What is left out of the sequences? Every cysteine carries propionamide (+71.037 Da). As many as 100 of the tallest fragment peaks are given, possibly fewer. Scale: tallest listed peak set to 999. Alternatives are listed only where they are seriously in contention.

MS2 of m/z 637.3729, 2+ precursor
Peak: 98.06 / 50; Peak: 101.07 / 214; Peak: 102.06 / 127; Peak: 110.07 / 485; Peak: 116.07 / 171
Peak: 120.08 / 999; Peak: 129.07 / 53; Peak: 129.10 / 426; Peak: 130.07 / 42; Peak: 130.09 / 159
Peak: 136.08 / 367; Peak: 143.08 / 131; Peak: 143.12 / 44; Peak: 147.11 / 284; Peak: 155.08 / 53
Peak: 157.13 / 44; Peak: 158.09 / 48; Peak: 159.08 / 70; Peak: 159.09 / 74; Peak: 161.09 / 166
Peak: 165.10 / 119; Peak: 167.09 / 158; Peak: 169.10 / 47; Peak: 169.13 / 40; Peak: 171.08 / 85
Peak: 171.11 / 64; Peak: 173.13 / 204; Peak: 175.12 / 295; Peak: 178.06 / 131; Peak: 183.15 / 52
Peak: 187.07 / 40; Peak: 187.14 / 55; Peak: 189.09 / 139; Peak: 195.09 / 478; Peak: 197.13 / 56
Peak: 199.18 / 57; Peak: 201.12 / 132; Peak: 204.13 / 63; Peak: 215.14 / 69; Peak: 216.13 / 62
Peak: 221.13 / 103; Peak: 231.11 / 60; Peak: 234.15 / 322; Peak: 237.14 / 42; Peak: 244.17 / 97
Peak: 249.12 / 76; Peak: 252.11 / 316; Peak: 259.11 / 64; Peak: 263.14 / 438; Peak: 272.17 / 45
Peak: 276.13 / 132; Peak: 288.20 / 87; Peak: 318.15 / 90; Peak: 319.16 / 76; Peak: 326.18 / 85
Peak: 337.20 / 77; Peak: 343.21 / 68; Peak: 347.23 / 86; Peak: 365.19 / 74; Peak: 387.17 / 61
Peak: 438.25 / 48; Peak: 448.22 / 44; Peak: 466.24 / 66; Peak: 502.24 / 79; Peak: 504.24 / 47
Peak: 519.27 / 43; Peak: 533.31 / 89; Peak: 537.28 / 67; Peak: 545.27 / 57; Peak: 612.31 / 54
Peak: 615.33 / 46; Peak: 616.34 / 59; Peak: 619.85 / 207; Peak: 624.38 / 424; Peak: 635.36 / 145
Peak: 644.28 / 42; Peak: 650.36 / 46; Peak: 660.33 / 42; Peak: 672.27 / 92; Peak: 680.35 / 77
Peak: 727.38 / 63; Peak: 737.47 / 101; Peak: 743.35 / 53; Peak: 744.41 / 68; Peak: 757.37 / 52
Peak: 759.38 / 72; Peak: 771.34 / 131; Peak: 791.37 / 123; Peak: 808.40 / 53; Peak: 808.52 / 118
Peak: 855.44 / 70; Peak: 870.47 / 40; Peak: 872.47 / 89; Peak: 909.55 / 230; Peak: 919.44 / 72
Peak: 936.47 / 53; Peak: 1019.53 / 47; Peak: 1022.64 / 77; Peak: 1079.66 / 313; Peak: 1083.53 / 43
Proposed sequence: GHGLTALPALPAR, 0.99
PTMs: none | Chemical formula: C57H96N18O15 | Mass error: +0.8 ppm | Share of listed intensity explained: 28% | Bonds covered: 8 of 12 | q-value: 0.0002 | Protein: Platelet glycoprotein IX (GP9, P14770) | Organism: Homo sapiens | Neutral mass: 1272.731 Da
Peaks accounted for: 175.12 y1 | 343.21 y3 | 624.38 y6 | 737.47 y7 | 909.55 y9 | 1022.64 y10 | 1079.66 y11 | 195.09 b2 | 252.11 b3 | 365.19 b4 | 466.24 b5 | 537.28 b6 | 650.36 b7 | 158.09 y1-NH3 | 326.18 y3-NH3 | 519.27 b6-H2O | 167.09 a2 | 337.20 a4 | 438.25 a5 | 110.07 Imm-H

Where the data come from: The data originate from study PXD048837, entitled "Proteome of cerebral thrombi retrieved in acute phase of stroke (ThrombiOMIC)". The sample comes from Homo sapiens. Conditions of this sample: material: cerebral thrombus; clinical group: acute ischemic stroke with large vessel occlusion; treatment: mechanical thrombectomy; extract: gel portion 130-40 kDa, in-gel tryptic digest. Enzyme used for proteolysis: trypsin. The instrument in this experiment was Q Exactive; ions were fragmented by HCD.